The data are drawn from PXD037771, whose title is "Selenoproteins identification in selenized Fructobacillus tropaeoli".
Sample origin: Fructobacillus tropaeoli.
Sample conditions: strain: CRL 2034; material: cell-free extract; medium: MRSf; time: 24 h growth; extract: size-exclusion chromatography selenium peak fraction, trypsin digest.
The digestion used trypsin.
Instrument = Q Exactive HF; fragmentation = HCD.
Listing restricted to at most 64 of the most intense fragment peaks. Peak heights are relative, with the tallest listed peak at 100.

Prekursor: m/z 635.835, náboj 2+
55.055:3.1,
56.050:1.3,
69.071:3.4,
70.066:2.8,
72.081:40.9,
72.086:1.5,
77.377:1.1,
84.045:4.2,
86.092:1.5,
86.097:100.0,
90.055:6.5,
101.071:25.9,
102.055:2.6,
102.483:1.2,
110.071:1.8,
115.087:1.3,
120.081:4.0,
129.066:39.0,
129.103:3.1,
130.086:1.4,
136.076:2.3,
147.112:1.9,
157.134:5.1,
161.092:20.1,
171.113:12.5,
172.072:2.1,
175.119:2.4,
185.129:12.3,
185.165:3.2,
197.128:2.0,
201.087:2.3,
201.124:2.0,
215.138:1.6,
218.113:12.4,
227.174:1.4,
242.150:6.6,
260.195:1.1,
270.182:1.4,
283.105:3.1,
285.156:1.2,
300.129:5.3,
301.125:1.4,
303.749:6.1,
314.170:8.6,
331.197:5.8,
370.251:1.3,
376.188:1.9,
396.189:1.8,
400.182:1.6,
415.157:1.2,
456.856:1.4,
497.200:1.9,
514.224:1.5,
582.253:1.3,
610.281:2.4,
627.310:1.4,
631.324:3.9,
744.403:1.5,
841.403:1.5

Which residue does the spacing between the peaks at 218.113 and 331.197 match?
They sit 113.084 apart, and that matches leucine or isoleucine (L/I) (residue mass 113.084).

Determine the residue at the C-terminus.
It is alanine (A).

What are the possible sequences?
LAELGNDAGVIGAA
Reliability: 0.99

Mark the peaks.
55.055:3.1 [unknown],
56.050:1.3 [unknown],
69.071:3.4 [unknown],
70.066:2.8 [unknown],
72.081:40.9 [V immonium],
72.086:1.5 [unknown],
77.377:1.1 [unknown],
84.045:4.2 [E-H2O immonium],
86.092:1.5 [unknown],
86.097:100.0 [L/I immonium],
90.055:6.5 [y(1)],
101.071:25.9 [internal AG-CO],
102.055:2.6 [E immonium],
102.483:1.2 [unknown],
110.071:1.8 [unknown],
115.087:1.3 [unknown],
120.081:4.0 [unknown],
129.066:39.0 [internal AG],
129.103:3.1 [unknown],
130.086:1.4 [unknown],
136.076:2.3 [unknown],
147.112:1.9 [unknown],
157.134:5.1 [a(2)],
161.092:20.1 [y(2)],
171.113:12.5 [internal LG],
172.072:2.1 [internal GN],
175.119:2.4 [unknown],
185.129:12.3 [b(2)],
185.165:3.2 [unknown],
197.128:2.0 [unknown],
201.087:2.3 [internal AE],
201.124:2.0 [unknown],
215.138:1.6 [unknown],
218.113:12.4 [y(3)],
227.174:1.4 [unknown],
242.150:6.6 [internal IGA],
260.195:1.1 [unknown],
270.182:1.4 [internal GVI],
283.105:3.1 [unknown],
285.156:1.2 [internal LGN],
300.129:5.3 [unknown],
301.125:1.4 [unknown],
303.749:6.1 [unknown],
314.170:8.6 [b(3)],
331.197:5.8 [y(4)],
370.251:1.3 [unknown],
376.188:1.9 [unknown],
396.189:1.8 [unknown],
400.182:1.6 [internal LGND],
415.157:1.2 [unknown],
456.856:1.4 [unknown],
497.200:1.9 [unknown],
514.224:1.5 [unknown],
582.253:1.3 [unknown],
610.281:2.4 [unknown],
627.310:1.4 [unknown],
631.324:3.9 [unknown],
744.403:1.5 [unknown],
841.403:1.5 [b(9)]

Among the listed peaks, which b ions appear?
b2, b3 and b9.

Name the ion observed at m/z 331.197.
m/z 331.197, ion y(4), the last 4 residues (IGAA), charge 1+.

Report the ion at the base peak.
m/z 86.097: L/I immonium, the immonium ion of leucine or isoleucine.

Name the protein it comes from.
Glucokinase (FTRO_0030260, A0A3F3H0D9), residues 301 to 314.